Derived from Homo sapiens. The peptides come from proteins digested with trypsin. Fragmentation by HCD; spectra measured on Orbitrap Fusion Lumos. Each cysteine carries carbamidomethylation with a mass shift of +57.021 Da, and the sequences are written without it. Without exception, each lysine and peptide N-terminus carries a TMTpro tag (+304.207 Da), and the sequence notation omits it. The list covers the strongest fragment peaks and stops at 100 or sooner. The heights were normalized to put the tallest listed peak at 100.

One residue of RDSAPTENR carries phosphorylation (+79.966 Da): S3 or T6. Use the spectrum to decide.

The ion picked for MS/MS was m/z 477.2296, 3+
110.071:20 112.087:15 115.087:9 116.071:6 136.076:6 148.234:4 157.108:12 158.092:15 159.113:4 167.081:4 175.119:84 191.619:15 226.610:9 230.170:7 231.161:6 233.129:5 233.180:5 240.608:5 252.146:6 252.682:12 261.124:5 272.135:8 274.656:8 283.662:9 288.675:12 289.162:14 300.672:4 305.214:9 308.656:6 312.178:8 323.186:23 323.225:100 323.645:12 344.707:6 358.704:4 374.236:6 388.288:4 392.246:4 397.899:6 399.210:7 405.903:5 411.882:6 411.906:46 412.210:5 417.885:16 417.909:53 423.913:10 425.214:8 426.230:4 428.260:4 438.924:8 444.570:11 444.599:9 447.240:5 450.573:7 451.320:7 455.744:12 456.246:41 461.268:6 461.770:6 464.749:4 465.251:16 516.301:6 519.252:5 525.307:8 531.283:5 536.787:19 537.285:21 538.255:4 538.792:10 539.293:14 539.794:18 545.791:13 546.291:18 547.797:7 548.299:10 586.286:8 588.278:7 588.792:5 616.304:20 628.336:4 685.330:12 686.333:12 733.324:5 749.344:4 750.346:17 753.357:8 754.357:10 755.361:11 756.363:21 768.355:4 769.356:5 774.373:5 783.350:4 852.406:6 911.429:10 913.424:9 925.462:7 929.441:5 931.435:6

Site assignment: S3 (RDS[Phospho]APTENR). Looking at y(5) 2+ at 308.656, y(5) at 616.304 and b(5) at 911.429, the match is with S3, not with T6.

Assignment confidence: near certain, 99%
What each peak is: {"175.119": "y(1)", "289.162": "y(2)", "519.252": "y(4)", "616.304": "y(5)", "308.656": "y(5) 2+", "231.161": "b(1) 2+", "288.675": "b(2) 2+", "911.429": "b(5)", "157.108": "y(1)-H2O", "158.092": "y(1)-NH3", "272.135": "y(2)-NH3", "756.363": "y(7)-H3PO4", "323.186": "b(3)-H3PO4 2+", "358.704": "b(4)-H3PO4 2+", "444.570": "precursor-H3PO4 3+", "112.087": "imm. R-NH3", "305.214": "tag ion"}